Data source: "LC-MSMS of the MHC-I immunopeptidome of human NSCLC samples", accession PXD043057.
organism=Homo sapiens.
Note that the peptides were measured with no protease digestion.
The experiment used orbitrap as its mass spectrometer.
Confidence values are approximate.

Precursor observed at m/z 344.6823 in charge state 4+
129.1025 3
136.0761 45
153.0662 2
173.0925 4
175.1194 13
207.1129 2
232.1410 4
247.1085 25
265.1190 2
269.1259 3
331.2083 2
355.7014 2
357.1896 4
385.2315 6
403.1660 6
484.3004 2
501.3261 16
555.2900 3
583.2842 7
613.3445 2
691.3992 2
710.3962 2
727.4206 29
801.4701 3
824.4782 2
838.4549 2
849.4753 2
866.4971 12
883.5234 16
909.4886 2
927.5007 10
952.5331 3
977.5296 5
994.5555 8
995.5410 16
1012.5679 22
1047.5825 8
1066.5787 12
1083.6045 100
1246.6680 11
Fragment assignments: 136.08 Y immonium, 175.12 y1, 265.12 a2, 355.70 y6-NH3^2, 357.19 internal AER, 385.23 y3-NH3, 484.30 y4-NH3, 501.33 y4, 613.34 y5-NH3, 710.40 y6-NH3, 727.42 y6, 866.50 y7-NH3, 883.52 y7, 994.56 y8-H2O, 995.54 y8-NH3, 1012.57 y8, 1066.58 y9-NH3, 1083.60 y9, 1246.67 y10
Candidate: EYAERPEVARR
Estimated probability: 99%
Competing matches: none in contention
Elemental formula: C58H94N20O19; Theoretical neutral mass: 1374.7004 Da; Error: -0.2 ppm; Intensity explained: 76%; Backbone bonds with an ion: 7 of 10; Protein: Rho guanine nucleotide exchange factor 18 (ARHGEF18, Q6ZSZ5); Precursor neutral mass: 1374.700 Da; Order taken from the database: P6-E7, V8-R10